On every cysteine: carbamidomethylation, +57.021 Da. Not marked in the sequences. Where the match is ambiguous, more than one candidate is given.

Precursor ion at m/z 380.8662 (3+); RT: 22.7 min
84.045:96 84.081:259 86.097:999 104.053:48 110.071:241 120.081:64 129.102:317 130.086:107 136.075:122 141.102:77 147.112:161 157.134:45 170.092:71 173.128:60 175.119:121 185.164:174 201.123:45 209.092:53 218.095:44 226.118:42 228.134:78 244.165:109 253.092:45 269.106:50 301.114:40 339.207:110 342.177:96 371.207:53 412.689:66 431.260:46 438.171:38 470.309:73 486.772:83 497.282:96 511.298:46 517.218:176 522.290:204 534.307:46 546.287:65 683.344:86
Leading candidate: VINMHDANVK
Conf.: 0.90
Intensity explained: 60%; Residues the ladder does not order: V1-M4, A7-V9
Peaks accounted for:
147.112 y1
431.260 y4
546.287 y5
683.344 y6
342.177 y6^2
129.102 y1-H2O
130.086 y1-NH3
185.164 a2
228.134 internal IN
253.092 internal HD
269.106 internal MH
301.114 internal DAN
438.171 internal HDAN
84.081 K-NH3 immonium
86.097 L/I immonium
104.053 M immonium
110.071 H immonium

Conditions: The sample material stems from Sparus aurata. Sample conditions: material: liver; trial: net handling; time: 45 days. Enzymatic digestion was performed using trypsin. Recorded on Q Exactive.